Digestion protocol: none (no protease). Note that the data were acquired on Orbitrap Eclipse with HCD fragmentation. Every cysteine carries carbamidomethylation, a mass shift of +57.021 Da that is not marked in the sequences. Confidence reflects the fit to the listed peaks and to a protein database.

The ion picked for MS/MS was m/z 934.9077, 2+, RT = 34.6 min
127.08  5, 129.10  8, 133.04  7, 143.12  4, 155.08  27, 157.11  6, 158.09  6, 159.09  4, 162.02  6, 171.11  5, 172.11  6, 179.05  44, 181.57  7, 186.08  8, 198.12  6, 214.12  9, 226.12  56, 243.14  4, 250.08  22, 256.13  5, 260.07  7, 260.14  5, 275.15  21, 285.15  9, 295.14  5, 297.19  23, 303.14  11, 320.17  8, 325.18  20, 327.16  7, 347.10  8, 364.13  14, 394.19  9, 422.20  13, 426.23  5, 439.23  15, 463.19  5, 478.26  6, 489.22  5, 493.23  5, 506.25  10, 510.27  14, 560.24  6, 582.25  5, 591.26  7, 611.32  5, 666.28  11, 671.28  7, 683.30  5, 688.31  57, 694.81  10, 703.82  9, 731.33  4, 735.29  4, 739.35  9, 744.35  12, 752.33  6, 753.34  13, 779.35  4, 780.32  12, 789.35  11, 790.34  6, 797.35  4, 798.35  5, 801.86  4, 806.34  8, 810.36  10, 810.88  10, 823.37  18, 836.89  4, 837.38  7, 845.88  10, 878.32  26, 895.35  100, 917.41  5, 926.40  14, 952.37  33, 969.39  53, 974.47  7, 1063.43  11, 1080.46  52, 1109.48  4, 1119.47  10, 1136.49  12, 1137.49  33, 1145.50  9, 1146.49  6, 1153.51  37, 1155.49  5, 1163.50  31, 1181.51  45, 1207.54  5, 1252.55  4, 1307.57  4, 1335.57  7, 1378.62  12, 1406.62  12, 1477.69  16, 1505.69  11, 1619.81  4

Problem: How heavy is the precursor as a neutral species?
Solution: Taking the proton mass 1.00728 off the m/z and then multiplying by 2 gives 1867.801 Da.

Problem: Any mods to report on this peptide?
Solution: No.

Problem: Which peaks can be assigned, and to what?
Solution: 179.05: y1 | 250.08: y2 | 364.13: y3 | 463.19: y4 | 591.26: y6 | 688.31: y7 | 789.35: y8 | 974.47: y10 | 320.17: b2 | 506.25: b3 | 666.28: b4 | 780.32: b5 | 895.35: b6 | 952.37: b7 | 1080.46: b8 | 1181.51: b9 | 1335.57: b11 | 1406.62: b12 | 703.82: b12++ | 1505.69: b13 | 753.34: b13++ | 810.36: b14++ | 845.88: b15++ | 347.10: y3-NH3 | 671.28: y7-NH3 | 303.14: b2-NH3 | 489.22: b3-NH3 | 878.32: b6-NH3 | 1063.43: b8-NH3 | 1163.50: b9-H2O | 582.25: b9-H2O++ | 694.81: b12-H2O++ | 744.35: b13-H2O++ | 801.86: b14-NH3++ | 836.89: b15-H2O++ | 837.38: b15-NH3++ | 478.26: a3 | 752.33: a5 | 1153.51: a9 | 1378.62: a12 | 1477.69: a13 | 926.40: p-NH3++ | 127.08: int. PG-CO | 143.12: int. AV-CO | 155.08: int. PG | 158.09: int. NA-CO | 171.11: int. AV | 186.08: int. NA | 214.12: int. VN | 226.12: int. PGA | 256.13: int. TPG | 285.15: int. AVN | 325.18: int. PGAV | 327.16: int. TPGA | 439.23: int. PGAVN | 510.27: int. PGAVNA | 133.04: immonium C(cam) | 159.09: immonium W

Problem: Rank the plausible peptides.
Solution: RYWCNDGKTPGAVNAC
Est. probability: 99%